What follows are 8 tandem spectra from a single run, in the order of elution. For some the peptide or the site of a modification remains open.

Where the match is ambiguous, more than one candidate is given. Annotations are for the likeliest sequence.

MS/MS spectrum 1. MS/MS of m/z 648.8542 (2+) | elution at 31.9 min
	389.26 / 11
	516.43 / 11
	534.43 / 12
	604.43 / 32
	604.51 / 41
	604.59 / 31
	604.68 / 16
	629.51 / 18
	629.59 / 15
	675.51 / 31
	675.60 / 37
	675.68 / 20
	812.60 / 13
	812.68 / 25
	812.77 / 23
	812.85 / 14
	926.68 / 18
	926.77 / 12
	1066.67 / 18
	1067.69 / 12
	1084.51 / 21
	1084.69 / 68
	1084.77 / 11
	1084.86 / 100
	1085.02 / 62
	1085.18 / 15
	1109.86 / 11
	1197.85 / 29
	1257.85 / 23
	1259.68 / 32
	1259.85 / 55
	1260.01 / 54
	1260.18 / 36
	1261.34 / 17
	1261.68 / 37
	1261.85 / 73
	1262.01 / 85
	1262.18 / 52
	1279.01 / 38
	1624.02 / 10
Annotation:
mz,ion
604.51,y_6
675.60,y_7 +A
812.68,y_8 +H
926.68,y_9 +N
1084.86,y_11 +GT
1197.85,y_12 +L
1066.67,y_11-18
1067.69,y_11-18 iso1
Putative IDs:
1. VLGTNHAGTTAVR [strong, 90%]

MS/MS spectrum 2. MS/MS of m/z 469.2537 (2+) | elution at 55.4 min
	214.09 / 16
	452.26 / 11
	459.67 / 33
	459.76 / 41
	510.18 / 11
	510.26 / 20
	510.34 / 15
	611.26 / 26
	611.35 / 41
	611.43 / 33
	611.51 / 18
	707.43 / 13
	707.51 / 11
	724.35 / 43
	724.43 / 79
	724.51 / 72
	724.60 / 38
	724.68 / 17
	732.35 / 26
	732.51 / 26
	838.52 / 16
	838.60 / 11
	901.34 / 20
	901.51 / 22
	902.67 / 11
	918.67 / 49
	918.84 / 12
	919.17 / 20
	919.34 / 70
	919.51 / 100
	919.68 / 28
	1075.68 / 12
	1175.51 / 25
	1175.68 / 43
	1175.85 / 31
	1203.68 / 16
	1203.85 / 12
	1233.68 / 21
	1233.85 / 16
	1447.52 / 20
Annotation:
mz,ion
510.26,y_4
611.35,y_5 +T
724.43,y_6 +L
838.52,y_7 +N
214.09,b_2 +VN
707.43,y_6-17
459.76,p-18(2+)
Putative IDs:
1. VNLTDTFK [strong, 90%]

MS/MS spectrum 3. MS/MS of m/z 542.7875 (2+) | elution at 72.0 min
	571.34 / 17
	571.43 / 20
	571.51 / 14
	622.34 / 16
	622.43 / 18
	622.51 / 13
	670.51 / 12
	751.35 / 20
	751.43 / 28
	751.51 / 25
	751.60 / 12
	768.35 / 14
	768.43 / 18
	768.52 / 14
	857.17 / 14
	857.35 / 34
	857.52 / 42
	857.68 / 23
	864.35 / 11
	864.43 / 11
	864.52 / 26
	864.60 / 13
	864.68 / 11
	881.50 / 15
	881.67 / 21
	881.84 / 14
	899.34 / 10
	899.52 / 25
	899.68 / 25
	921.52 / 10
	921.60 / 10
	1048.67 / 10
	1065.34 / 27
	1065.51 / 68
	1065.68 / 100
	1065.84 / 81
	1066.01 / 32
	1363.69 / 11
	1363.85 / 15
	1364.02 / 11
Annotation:
mz,ion
622.43,y_5
751.43,y_6 +E
864.52,y_7 +L
921.60,y_8 +G
Putative IDs:
1. YGLETFNIK [strong, 85%]

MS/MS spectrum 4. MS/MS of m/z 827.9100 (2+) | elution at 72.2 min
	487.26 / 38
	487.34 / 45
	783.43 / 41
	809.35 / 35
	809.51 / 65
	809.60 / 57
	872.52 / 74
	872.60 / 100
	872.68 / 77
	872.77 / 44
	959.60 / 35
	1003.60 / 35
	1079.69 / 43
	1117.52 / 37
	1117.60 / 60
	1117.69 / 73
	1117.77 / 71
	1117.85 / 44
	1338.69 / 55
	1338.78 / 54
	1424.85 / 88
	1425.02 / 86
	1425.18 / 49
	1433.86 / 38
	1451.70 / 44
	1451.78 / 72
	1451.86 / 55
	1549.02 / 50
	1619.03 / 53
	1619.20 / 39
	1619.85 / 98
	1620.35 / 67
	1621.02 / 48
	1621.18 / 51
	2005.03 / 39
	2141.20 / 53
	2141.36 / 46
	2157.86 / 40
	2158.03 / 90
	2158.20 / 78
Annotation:
mz,ion
487.34,y_5
872.60,y_9
1003.60,y_10 +M
1117.69,y_11 +N
783.43,b_7
1338.69,b_13
1451.78,b_14 +I
Putative IDs:
1. DSYTANMTNGIAVIGK [strong, 90%]

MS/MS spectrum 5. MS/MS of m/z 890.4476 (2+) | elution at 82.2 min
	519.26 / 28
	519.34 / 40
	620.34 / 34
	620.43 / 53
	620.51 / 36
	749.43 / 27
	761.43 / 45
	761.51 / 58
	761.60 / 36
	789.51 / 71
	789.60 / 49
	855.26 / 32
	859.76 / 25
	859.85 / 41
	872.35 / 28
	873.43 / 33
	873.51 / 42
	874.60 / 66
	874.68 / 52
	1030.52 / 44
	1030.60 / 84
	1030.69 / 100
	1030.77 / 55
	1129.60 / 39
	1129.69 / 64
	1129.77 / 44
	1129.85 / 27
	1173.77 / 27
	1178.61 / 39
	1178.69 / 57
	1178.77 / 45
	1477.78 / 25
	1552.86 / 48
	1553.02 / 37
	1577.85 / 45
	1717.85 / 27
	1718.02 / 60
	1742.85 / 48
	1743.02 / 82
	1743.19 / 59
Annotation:
mz,ion
519.34,y_4
620.43,y_5 +T
1178.69,y_10
1552.86,y_13 +FNL
Putative IDs:
1. LIFNLSDDQITSEQR via the M+1 peak [very weak, 35%]
2. LIFN(deam)LSDDQITSEQR [very weak, 20%]
Deamidation and a 13C precursor both add about 1 Da.

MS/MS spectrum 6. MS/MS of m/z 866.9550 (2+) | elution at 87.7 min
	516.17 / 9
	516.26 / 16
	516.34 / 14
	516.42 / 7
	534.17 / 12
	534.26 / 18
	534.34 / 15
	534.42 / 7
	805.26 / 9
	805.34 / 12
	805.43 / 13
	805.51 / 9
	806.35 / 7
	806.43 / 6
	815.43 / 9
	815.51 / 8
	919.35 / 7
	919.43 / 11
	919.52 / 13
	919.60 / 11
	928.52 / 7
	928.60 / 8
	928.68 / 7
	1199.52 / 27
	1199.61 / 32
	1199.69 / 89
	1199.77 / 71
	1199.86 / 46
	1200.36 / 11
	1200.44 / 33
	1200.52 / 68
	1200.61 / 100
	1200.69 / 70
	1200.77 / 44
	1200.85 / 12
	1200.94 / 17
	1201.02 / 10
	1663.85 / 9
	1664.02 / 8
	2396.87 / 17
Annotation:
mz,ion
805.43,y_7
1199.69,y_11
534.26,b_5
815.43,b_8 +PAI
928.60,b_9 +I
516.17,b_5-18 or y_9(2+)
Putative IDs:
1. LYTGVPAIIGSNGWER [weak, 45%]

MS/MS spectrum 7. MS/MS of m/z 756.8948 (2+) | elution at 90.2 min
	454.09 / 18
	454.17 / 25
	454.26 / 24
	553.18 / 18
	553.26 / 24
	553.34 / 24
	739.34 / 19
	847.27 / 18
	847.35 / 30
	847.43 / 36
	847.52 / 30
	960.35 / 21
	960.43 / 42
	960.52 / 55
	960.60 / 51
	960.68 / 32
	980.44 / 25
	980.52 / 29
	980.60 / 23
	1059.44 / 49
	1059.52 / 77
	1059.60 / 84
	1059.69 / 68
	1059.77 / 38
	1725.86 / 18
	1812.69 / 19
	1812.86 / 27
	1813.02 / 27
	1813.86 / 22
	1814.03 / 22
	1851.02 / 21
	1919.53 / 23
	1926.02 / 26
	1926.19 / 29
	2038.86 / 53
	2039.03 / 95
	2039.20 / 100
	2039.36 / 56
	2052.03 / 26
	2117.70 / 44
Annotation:
mz,ion
847.43,y_7
960.52,y_8 +L
1059.60,y_9 +V
454.17,b_4
553.26,b_5 +V
Putative IDs:
1. D(cam)PAIVLDDLDLEK [very weak, 15%]
2. (cam)-DPAIVLDDLDLEK [very weak, 10%]
Too few site-determining ions to place the modification firmly.

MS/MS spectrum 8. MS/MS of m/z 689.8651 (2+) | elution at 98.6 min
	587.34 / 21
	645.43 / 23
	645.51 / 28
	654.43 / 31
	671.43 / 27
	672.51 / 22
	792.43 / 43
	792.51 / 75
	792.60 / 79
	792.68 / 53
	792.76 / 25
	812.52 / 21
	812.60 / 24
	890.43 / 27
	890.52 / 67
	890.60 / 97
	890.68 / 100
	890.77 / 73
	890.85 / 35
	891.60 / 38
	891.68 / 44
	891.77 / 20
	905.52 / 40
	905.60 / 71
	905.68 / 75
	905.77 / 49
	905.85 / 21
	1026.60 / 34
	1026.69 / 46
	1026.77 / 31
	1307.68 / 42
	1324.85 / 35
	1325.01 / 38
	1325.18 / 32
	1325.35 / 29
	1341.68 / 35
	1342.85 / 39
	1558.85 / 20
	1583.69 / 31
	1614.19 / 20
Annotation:
mz,ion
645.51,y_5
792.60,y_6 +F
905.68,y_7 +I
587.34,b_6
Putative IDs:
1. GTDSLIFEIVER [weak, 55%]

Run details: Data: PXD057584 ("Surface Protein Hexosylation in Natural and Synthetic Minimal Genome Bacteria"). The study covers Mycoplasmoides genitalium G37 and Mycoplasma mycoides subsp. capri str. GM12. The study tests whether the surface protein hexosylation system, which uses hexoses cleaved from exogenous oligosaccharides, is conserved in minimal-genome mycoplasmas, including the synthetic minimal bacterium JCVI-Syn3A. Membrane-enriched proteins were digested and analysed by LC-MS/MS to find hexosylated peptides and sites. The proteins were cleaved with trypsin. Acquisition instrument: LTQ Orbitrap Velos Pro. Low-resolution MS/MS; allow 0.5 m/z on fragment masses.